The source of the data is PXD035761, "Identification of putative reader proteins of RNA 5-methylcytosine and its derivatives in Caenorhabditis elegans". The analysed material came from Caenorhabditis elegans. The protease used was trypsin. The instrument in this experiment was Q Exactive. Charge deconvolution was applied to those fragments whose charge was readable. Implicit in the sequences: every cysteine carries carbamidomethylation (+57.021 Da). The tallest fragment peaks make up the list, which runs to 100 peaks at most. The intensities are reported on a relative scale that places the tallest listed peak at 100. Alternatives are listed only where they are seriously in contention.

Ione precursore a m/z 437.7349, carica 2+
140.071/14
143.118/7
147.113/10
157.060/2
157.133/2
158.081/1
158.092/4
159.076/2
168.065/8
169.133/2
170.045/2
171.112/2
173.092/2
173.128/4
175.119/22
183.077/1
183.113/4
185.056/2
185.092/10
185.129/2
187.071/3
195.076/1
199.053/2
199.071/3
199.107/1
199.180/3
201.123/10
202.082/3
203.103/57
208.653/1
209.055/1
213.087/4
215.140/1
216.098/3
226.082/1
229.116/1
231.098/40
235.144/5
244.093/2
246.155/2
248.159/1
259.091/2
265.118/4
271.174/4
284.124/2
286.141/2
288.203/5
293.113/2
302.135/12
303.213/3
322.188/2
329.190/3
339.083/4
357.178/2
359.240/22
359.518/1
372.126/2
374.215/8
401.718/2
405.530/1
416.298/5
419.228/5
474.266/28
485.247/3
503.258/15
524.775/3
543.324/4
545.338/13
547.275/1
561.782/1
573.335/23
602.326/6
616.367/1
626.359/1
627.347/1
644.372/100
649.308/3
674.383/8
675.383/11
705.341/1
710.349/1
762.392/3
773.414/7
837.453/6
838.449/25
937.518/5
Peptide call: TEAVDALR
Est. probability: 0.99
Molecular formula: C36H63N11O14
Calculated mass: 873.4556 Da
Precursor error: -0.4 ppm
Intensity explained: 58%
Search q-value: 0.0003
Fragment matches: 143.12 internal AV-CO | 157.13 internal AL-CO | 158.09 y1-NH3 | 159.08 internal DA-CO | 171.11 internal AV | 175.12 y1 | 185.13 internal AL | 187.07 internal DA | 203.10 a2 | 213.09 b2-H2O | 231.10 b2 | 271.17 y2-NH3 | 284.12 b3-H2O | 286.14 internal AVD | 288.20 y2 | 302.14 b3 | 357.18 internal AVDA | 359.24 y3 | 474.27 y4 | 573.34 y5 | 626.36 y6-H2O | 627.35 y6-NH3 | 644.37 y6 | 773.41 y7